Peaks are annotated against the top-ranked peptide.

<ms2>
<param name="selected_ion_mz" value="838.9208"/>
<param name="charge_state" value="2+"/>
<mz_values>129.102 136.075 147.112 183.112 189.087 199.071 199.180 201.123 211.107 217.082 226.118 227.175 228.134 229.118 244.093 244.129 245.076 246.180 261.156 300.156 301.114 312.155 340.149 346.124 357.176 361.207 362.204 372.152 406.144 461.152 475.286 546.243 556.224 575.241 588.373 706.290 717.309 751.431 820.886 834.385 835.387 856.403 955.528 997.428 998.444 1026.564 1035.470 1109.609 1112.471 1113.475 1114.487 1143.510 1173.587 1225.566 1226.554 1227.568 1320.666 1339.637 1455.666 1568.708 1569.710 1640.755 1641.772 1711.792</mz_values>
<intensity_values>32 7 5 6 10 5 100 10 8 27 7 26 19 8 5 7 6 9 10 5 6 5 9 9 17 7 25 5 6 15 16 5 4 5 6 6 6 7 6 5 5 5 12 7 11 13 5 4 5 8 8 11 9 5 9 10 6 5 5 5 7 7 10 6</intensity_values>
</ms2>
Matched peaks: {"129.102": "y1-H2O", "362.204": "y3", "228.134": "b2", "357.176": "b3", "475.286": "y4", "1026.564": "y9", "955.528": "y8", "261.156": "y2", "1173.587": "y10", "340.149": "b3-NH3", "211.107": "b2-NH3", "751.431": "y6", "136.075": "Imm-Y", "244.129": "y2-NH3", "1320.666": "y11", "588.373": "y5", "147.112": "y1", "1109.609": "y10-CH4SO"}
Shortlist:
1) LNEFM[+15.9949]AGFYIITNK | secure
Modified residues: oxidation on M5; Theoretical neutral mass: 1675.8280 Da; Matched intensity: 32%; Cleavages seen: 11 of 13; Protein: Structural maintenance of chromosomes protein 4 (SMC4, Q9NTJ3); Location: 1132-1145; Observed mass: 1675.827 Da; Residues whose order the peaks leave open: L1-N2, G7-F8

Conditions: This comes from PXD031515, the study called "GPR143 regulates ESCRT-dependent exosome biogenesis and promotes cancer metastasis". Source species: Homo sapiens. Instrument used: Q Exactive.